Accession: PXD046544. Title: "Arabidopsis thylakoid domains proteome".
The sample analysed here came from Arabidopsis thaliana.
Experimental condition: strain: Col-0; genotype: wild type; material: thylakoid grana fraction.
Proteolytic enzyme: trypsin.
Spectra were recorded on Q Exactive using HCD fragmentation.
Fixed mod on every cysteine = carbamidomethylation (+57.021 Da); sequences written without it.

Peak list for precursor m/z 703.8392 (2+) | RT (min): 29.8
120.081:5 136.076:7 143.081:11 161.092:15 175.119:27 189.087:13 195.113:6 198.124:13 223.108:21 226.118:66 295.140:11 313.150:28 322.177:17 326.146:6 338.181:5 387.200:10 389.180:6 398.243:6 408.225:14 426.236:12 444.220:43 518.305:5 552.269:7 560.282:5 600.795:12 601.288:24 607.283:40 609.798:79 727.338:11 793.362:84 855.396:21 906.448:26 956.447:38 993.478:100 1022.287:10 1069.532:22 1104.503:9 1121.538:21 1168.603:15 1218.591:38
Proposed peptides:
#1 STPQSIWYGPDR, secure
Formula: C63H91N17O20; Calculated monoisotopic mass: 1405.6626 Da; Backbone bonds with an ion: 9 of 11; Observed mass: 1405.664 Da; Order taken from the database: S1-T2, P10-D11
Peak labels:
120.081 5 unknown
136.076 7 immonium Y
143.081 11 unknown
161.092 15 a2+
175.119 27 y1+
189.087 13 b2+
195.113 6 unknown
198.124 13 int(PQ-CO)
223.108 21 unknown
226.118 66 int(PQ)
295.140 11 int(PQS-H2O)
313.150 28 int(PQS)
322.177 17 unknown
326.146 6 unknown
338.181 5 unknown
387.200 10 y3+
389.180 6 unknown
398.243 6 unknown
408.225 14 unknown
426.236 12 int(PQSI)
444.220 43 y4+
518.305 5 unknown
552.269 7 y9-H2O++
560.282 5 unknown
600.795 12 y10-H2O++
601.288 24 y10-NH3++
607.283 40 y5+
609.798 79 y10++
727.338 11 unknown
793.362 84 y6+
855.396 21 unknown
906.448 26 y7+
956.447 38 unknown
993.478 100 y8+
1022.287 10 unknown
1069.532 22 unknown
1104.503 9 y9-NH3+
1121.538 21 y9+
1168.603 15 unknown
1218.591 38 y10+